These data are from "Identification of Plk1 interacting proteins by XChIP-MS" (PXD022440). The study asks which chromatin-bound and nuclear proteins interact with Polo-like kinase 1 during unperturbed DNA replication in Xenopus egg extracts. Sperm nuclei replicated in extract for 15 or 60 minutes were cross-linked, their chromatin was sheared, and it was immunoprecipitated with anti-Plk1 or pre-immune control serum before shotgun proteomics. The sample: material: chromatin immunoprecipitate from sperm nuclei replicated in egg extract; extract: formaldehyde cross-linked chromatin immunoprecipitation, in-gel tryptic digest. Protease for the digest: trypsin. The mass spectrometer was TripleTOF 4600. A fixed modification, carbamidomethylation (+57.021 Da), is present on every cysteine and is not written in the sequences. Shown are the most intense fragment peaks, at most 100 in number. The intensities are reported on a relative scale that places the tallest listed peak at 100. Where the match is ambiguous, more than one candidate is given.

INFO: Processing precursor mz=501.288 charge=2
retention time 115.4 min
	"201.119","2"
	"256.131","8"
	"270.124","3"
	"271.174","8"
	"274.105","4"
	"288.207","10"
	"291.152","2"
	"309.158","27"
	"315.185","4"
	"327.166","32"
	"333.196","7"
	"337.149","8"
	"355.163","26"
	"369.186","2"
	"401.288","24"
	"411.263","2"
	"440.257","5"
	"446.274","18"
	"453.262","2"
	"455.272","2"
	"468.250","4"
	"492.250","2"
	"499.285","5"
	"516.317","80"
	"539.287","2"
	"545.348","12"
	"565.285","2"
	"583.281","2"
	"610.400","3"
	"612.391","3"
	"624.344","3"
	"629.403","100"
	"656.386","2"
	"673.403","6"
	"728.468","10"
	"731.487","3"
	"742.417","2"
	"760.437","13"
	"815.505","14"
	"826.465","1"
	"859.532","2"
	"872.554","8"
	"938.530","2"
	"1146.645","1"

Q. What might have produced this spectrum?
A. EGSVLDILR, probability 0.99

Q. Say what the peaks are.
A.
| m/z | ion |
|---|---|
| 288.207 | y2 |
| 401.288 | y3 |
| 516.317 | y4 |
| 629.403 | y5 |
| 728.468 | y6 |
| 815.505 | y7 |
| 274.105 | b3 |
| 271.174 | y2-NH3 |
| 499.285 | y4-NH3 |
| 355.163 | b4-H2O |
| 468.250 | b5-H2O |
| 583.281 | b6-H2O |
Probably mixed in: LAAVDATVSQVLASR/3 at m/z 500.95, with y4 446.274, y5 545.348, y6 673.403, y7 760.437